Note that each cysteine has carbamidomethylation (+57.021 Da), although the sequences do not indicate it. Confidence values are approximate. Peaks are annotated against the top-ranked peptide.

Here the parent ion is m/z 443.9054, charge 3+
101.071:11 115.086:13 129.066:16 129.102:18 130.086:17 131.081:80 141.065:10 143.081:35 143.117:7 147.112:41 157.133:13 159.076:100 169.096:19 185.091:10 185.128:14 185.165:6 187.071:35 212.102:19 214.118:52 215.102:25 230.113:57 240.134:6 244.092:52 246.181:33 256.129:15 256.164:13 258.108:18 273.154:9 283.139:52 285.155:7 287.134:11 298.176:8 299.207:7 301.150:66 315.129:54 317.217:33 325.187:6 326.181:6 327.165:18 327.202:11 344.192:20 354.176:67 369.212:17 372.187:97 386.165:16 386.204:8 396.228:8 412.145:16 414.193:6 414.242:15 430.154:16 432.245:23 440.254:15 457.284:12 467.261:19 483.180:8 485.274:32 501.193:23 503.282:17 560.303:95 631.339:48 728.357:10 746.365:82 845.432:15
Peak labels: 147.112 [y1+], 246.181 [y2+], 317.217 [y3+], 432.245 [y4+], 503.282 [y5+], 560.303 [y6+], 631.339 [y7+], 746.365 [y8+], 845.432 [y9+], 159.076 [b2+], 230.113 [b3+], 301.150 [b4+], 372.187 [b5+], 485.274 [b6+], 129.102 [y1-H2O+], 130.086 [y1-NH3+], 299.207 [y3-H2O+], 728.357 [y8-H2O+], 141.065 [b2-H2O+], 212.102 [b3-H2O+], 283.139 [b4-H2O+], 354.176 [b5-H2O+], 467.261 [b6-H2O+], 131.081 [a2+], 273.154 [a4+], 344.192 [a5+], 101.071 [internal-AG-CO], 115.086 [internal-AA-CO], 129.066 [internal-AG], 143.081 [internal-AA], 157.133 [internal-AL-CO], 185.128 [internal-AL], 187.071 [internal-DA], 214.118 [internal-AAA], 215.102 [internal-VD], 244.092 [internal-DAG], 256.164 [internal-AAL], 258.108 [internal-ADA], 285.155 [internal-AAAA], 315.129 [internal-DAGA], 327.202 [internal-AAAL]
Peptide: SAAAALVDAGADAVK, very high, 99%
Formula: C56H96N16O21
Calculated mass: 1328.6936 Da
Precursor mass error: +0.6 ppm
Explained intensity: 84%
Bonds covered: 13 of 14
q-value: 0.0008
Observed mass: 1328.694 Da
Order not shown by the fragments: S1-A2

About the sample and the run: Conditions of this sample: organism: Mycobacterium smegmatis; material: cell lysate immunoprecipitate; treatment: anti-FLAG pull-down; time: 12 h growth. The proteins had been digested by trypsin. Spectra were recorded on orbitrap using HCD fragmentation.